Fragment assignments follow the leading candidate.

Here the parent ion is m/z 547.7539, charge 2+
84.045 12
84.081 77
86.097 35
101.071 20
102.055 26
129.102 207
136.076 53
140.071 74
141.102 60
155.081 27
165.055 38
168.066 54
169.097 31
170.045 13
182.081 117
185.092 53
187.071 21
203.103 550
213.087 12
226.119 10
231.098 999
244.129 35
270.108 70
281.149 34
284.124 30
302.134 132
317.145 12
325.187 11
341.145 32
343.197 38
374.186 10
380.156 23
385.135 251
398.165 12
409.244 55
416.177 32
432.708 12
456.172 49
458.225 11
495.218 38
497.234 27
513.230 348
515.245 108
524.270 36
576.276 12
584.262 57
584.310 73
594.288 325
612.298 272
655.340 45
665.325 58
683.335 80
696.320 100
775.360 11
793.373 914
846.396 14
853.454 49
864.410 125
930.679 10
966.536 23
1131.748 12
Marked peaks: 182.081 y1, 281.149 y2, 409.244 y3, 524.270 y4, 696.320 y6, 793.373 y7, 864.410 y8, 432.708 y8^2+, 497.234 y9^2+, 231.098 b2, 302.134 b3, 775.360 y7-H2O, 846.396 y8-H2O, 213.087 b2-H2O, 284.124 b3-H2O, 203.103 a2, 141.102 int AP-CO, 155.081 int PG, 169.097 int AP, 226.119 int APG, 244.129 int DK, 270.108 int PGD, 341.145 int APGD, 343.197 int DKV, 385.135 int PGDD, 416.177 int GDDK, 458.225 int DDKV, 513.230 int PGDDK, 612.298 int PGDDKV, 84.045 E-H2O immonium, 84.081 K-NH3 immonium, 102.055 E immonium, 136.076 Y immonium
Rank 1: TEAPGDDKVY
Probability: 0.99
PTMs: none | Molecular formula: C47H71N11O19 | Monoisotopic mass: 1093.4928 Da | Explained intensity: 75% | Backbone bonds with an ion: 8 of 9 | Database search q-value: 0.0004 | From protein: Desmocollin-2 (DSC2, Q02487) | Protein positions: 742-751 | Organism: Homo sapiens | Precursor neutral mass: 1093.493 Da | Residues the ladder does not order: G5-D6

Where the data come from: The sample was taken from Homo sapiens. Recorded for this sample: material: ovarian tumor tissue; clinical group: high-grade serous ovarian carcinoma; extract: MHC class I immunoprecipitated peptides (W6/32). Note that the peptides were measured with no protease digestion. Instrument | Q Exactive HF.